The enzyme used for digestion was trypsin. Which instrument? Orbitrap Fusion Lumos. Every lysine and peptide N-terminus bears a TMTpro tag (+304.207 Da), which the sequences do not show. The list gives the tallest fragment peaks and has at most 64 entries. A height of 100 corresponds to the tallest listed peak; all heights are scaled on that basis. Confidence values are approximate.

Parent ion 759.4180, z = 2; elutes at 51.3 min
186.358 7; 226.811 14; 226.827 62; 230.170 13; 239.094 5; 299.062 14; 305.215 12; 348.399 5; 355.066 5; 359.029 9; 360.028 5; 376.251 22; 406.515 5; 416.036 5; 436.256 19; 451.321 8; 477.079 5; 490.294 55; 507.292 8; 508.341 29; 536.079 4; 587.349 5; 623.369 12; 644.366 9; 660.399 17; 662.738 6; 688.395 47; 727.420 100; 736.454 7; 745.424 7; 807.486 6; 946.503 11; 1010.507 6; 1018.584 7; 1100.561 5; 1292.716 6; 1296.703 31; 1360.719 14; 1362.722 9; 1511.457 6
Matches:
1) MAGM(+15.99)AIDGK (0.99)
Theoretical neutral mass: 1516.8239 Da
Precursor mass error: -1.6 ppm
Observed mass: 1516.821 Da
Order taken from the database: G3-M4
Fragment annotation: tag ion 305.215 | b1 436.256 | y1 451.321 | b2 507.292 | y2 508.341 | y3 623.369 | precursor-CH4SO++ 727.420 | y4 736.454 | y5 807.486 | b7-CH4SO 946.503 | b7 1010.507 | y8-CH4SO 1018.584